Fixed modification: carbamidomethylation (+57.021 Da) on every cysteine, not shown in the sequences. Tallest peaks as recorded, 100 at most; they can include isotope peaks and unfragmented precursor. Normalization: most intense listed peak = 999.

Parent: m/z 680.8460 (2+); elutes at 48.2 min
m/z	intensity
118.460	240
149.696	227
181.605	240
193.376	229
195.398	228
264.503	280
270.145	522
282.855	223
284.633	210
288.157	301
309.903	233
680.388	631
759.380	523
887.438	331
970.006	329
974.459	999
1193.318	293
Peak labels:
mz,ion
759.380,y8
887.438,y9 +Q
974.459,y10 +S
288.157,b3 +SSL
270.145,b3-H2O
Proposed peptide: SSLVSQGSGSQPAR, 90%
Error: +2.3 ppm; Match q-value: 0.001; Source protein: 2-phosphoglycerate kinase (LOC112294886, A9SQR4); Location: 24-37; Order not fixed by the main ion series: S1-L3, G7-R14

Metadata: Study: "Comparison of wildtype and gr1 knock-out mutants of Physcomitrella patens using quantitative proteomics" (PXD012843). organism=Physcomitrium patens. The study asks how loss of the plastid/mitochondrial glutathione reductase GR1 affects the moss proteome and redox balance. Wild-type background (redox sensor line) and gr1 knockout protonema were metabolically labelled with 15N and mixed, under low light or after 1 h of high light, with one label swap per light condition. Peptides were produced with trypsin as the protease. Which instrument and fragmentation? Q Exactive and HCD.